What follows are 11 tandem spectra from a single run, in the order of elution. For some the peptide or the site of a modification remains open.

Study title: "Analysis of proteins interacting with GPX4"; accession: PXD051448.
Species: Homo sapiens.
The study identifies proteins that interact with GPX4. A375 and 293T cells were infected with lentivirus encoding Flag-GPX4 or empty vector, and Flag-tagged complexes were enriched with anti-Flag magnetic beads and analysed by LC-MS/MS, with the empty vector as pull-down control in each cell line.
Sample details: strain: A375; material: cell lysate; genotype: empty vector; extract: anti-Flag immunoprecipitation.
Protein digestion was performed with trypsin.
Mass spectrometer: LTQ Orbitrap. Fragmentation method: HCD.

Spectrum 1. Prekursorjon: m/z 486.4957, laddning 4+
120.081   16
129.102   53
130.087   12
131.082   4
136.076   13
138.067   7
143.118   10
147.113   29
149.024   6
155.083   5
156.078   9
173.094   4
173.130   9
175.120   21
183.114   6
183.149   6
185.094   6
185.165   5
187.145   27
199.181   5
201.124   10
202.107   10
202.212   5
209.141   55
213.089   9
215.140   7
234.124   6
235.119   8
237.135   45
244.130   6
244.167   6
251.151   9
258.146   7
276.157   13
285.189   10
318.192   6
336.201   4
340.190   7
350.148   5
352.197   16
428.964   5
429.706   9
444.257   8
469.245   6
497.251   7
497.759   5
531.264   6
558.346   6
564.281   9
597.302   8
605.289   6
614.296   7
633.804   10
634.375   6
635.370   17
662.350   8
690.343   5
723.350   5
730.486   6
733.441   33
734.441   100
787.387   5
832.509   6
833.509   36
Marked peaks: 129.10 (y1-H2O), 130.09 (y1-NH3), 147.11 (y1), 187.15 (a2), 215.14 (b2), 352.20 (b3), 497.25 (y7++), 531.26 (y13+++), 564.28 (b5), 597.30 (b11++), 605.29 (y9++), 633.80 (y10++), 690.34 (y11++), 787.39 (y13-H2O++)
Shortlist:
1) TLHPDLGTDKDKEQW[Dioxidation]K: leaning, 80%

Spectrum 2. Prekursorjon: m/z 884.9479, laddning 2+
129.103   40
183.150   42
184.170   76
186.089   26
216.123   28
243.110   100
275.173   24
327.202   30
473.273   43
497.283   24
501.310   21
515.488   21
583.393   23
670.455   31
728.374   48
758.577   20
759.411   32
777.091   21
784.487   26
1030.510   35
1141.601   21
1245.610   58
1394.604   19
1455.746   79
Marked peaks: 186.09 (b2), 243.11 (b3), 275.17 (y2), 327.20 (internal PTK), 473.27 (y4), 728.37 (y14++), 759.41 (y7), 1030.51 (y10), 1245.61 (y12), 1455.75 (y14)
Shortlist:
1) ANGAPISQGVDTANPTKQ: fairly confident, 90%
Mods: none
Cleavages seen: 8 of 17
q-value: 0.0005
Peptide ends: one end was not made by the enzyme

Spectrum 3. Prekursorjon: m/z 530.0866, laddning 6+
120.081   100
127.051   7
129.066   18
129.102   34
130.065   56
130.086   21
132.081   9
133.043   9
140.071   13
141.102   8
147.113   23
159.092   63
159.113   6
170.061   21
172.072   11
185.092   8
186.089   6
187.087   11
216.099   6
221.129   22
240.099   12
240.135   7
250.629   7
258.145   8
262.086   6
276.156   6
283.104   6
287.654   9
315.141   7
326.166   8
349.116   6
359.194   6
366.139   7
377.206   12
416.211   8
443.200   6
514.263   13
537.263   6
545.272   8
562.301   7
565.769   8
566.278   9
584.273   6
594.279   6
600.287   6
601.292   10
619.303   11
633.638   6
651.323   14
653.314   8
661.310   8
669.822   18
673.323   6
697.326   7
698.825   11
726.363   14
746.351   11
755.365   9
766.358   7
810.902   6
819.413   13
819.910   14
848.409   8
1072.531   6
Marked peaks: no assignments
Shortlist: unknown

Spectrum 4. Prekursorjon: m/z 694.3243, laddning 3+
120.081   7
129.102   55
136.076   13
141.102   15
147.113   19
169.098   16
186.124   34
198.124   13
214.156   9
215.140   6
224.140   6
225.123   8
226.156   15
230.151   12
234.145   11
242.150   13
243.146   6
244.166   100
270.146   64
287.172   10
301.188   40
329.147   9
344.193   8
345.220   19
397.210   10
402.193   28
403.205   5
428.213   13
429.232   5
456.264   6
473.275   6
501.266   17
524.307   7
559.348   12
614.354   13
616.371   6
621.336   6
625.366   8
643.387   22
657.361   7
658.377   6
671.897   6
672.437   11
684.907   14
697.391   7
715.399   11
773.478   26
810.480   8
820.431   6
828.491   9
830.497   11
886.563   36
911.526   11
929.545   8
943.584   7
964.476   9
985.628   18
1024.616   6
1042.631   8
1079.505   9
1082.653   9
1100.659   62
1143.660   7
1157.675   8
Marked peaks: 120.08 (imm(F)), 129.10 (y1-H2O), 136.08 (imm(Y)), 147.11 (y1), 234.15 (y2), 243.15 (b2), 344.19 (b3), 397.21 (y3), 621.34 (b6-H2O), 657.36 (y5), 820.43 (y6), 964.48 (y8), 1079.51 (y9)
Shortlist:
1) KNTPPTM[Oxidation]DTDGSYFLYSK: fairly confident, 90%
Mods: oxidation on M7
Cleavages seen: 9 of 17
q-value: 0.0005
Peptide ends: one end was not made by the enzyme

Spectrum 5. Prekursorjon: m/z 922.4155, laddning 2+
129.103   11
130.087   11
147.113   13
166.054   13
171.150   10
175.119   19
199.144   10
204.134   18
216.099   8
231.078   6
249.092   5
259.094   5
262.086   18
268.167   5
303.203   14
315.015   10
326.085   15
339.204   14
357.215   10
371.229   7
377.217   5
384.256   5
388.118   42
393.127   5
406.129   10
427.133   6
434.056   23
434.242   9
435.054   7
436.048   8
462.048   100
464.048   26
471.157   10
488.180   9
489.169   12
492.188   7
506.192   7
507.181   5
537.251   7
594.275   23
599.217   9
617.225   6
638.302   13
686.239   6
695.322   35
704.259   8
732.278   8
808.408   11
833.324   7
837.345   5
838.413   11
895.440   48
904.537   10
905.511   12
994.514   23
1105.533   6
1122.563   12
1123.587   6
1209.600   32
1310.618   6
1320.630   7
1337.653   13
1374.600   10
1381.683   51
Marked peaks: 129.10 (y1-H2O), 130.09 (y1-NH3), 147.11 (y1), 259.09 (b2), 388.12 (b3-H2O), 406.13 (b3), 434.24 (y3), 489.17 (b4-H2O), 506.19 (internal EM[Oxidation]TQ), 507.18 (b4), 594.28 (y4), 617.23 (b5-H2O), 695.32 (y5), 704.26 (b6-H2O), 808.41 (y6), 895.44 (y7), 994.51 (y8), 1105.53 (y9-NH3), 1122.56 (y9), 1209.60 (y10), 1320.63 (y11-NH3), 1337.65 (y11)
Shortlist:
1) EEM[Oxidation]TQSQVSITC[Carbamidomethyl]M[Carbamidomethyl]VK: tentative, 40%
2) EEM[Oxidation]TQSQVSITC[Carbamidomethyl]MVK[Carbamidomethyl]: doubtful, 10%

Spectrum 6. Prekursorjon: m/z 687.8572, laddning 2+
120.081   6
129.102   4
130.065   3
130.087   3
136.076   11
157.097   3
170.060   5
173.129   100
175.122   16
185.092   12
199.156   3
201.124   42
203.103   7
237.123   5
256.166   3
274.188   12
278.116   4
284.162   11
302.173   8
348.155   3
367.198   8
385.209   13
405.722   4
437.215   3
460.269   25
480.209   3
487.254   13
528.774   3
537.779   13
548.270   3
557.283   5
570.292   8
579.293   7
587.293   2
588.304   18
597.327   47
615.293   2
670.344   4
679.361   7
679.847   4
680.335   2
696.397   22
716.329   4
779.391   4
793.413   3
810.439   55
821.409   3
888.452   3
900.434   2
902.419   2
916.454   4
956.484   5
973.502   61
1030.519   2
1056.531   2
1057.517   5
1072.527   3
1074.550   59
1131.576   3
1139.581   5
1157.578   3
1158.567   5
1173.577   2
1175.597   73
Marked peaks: no assignments
Shortlist: not identified

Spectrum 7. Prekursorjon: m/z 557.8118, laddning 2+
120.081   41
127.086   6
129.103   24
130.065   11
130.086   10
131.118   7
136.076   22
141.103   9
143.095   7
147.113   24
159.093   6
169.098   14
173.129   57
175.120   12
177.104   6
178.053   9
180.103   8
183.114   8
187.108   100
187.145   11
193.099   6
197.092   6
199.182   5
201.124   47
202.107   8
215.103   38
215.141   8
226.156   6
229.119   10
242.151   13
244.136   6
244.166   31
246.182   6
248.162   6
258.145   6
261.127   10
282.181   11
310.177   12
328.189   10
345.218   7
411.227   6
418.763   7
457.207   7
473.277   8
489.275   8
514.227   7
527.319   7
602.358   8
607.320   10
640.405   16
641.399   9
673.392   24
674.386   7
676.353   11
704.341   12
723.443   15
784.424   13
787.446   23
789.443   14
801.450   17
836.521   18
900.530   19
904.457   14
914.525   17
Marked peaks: 129.10 (y1-H2O), 130.09 (y1-NH3), 147.11 (y1), 187.11 (a2), 197.09 (b2-H2O), 215.10 (b2), 226.16 (y2-H2O), 244.17 (y2), 310.18 (b3-H2O), 328.19 (b3), 345.22 (y3), 411.23 (b4-CH4SO), 457.21 (b4-H2O), 527.32 (y5), 640.41 (y6), 723.44 (y7-CH4SO), 787.45 (y7), 836.52 (y8-CH4SO), 900.53 (y8)
Shortlist:
1) DVLM[Oxidation]IS[Dehydrated]LTPK: leaning, 80%
2) DVLM[Oxidation]ISLT[Dehydrated]PK: doubtful, 5%

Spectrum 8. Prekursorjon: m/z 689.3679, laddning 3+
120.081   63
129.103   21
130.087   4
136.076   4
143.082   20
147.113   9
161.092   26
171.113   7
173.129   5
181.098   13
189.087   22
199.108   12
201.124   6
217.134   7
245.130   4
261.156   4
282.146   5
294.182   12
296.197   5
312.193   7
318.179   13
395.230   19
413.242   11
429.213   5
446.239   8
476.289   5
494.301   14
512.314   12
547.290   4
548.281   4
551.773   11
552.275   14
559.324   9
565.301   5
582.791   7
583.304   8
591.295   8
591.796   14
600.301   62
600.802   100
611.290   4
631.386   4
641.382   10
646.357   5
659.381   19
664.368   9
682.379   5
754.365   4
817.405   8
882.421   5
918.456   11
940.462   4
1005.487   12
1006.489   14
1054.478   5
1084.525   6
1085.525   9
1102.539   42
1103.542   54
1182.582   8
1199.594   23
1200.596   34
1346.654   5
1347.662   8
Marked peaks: 120.08 (imm(F)), 130.09 (y1-NH3), 136.08 (imm(Y)), 147.11 (y1), 294.18 (y2), 551.77 (y9++), 552.28 (y4-NH3), 591.30 (y10-H2O++), 591.80 (y10-NH3++), 600.30 (y10++), 600.80 (y10++ M+1), 1084.53 (y9-H2O), 1085.53 (y9-NH3), 1102.54 (y9), 1103.54 (y9 M+1), 1182.58 (y10-NH3), 1199.59 (y10), 1200.60 (y10 M+1)
Shortlist:
1) YSVQFKLPDVYGVFQFK with an M+1 precursor: doubtful, 30%

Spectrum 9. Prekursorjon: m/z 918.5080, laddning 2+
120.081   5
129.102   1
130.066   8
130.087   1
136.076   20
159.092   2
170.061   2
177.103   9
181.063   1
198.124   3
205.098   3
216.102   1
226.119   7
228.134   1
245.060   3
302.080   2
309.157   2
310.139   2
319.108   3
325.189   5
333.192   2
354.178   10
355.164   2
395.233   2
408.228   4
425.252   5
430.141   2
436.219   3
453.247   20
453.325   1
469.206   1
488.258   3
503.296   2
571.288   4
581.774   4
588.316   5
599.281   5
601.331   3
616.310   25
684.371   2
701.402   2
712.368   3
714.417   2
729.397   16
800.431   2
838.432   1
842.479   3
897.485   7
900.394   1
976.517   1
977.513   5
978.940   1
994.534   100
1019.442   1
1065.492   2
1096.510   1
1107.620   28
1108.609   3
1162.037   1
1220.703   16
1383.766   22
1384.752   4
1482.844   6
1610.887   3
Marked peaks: 136.08 (imm(Y)), 198.12 (a2), 226.12 (b2), 228.13 (internal QV), 325.19 (internal PQV), 354.18 (b3), 425.25 (a4), 436.22 (b4-NH3), 453.25 (b4), 503.30 (y4), 588.32 (a5), 599.28 (b5-NH3), 616.31 (b5), 701.40 (a6), 712.37 (b6-NH3), 714.42 (internal PQVYIL), 729.40 (b6), 800.43 (y7), 842.48 (b7), 897.49 (y8), 976.52 (y9-H2O), 977.51 (y9-NH3), 994.53 (y9), 1107.62 (y10), 1220.70 (y11), 1383.77 (y12), 1482.84 (y13), 1610.89 (y14)
Shortlist:
1) [Carbamidomethyl]-APQVYILPPPAEQLSR: leaning, 65%

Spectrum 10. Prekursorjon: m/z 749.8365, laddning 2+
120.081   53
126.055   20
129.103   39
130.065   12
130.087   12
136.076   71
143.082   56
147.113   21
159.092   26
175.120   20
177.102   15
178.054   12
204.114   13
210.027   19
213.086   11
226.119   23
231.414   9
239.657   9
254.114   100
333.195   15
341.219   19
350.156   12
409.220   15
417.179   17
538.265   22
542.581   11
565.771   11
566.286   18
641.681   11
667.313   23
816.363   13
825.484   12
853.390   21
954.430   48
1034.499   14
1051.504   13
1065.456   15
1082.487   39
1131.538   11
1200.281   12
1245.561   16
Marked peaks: 120.08 (imm(F)), 126.06 (b1), 136.08 (imm(Y)), 159.09 (imm(W)), 175.12 (y1), 226.12 (a2), 254.11 (b2), 409.22 (y3), 417.18 (b3), 538.27 (y4), 667.31 (y5), 853.39 (y6), 954.43 (y7), 1082.49 (y8), 1245.56 (y9)
Shortlist:
1) [Formyl]-PQYQTWEEFSR: fairly confident, 85%
Mods: formylation on the N-terminus
Cleavages seen: 9 of 10
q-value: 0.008
Protein match: Signal recognition particle 9 kDa protein (SRP9, P49458)
Taxon: Homo sapiens

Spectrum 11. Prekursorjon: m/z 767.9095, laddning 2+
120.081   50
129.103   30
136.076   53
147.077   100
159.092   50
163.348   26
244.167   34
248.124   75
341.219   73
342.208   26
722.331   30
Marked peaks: 120.08 (imm(F)), 147.08 (y1), 248.12 (y2), 341.22 (internal LQV), 342.21 (b3)
Shortlist:
1) LLDFGSLSNLQVTQ: tentative, 60%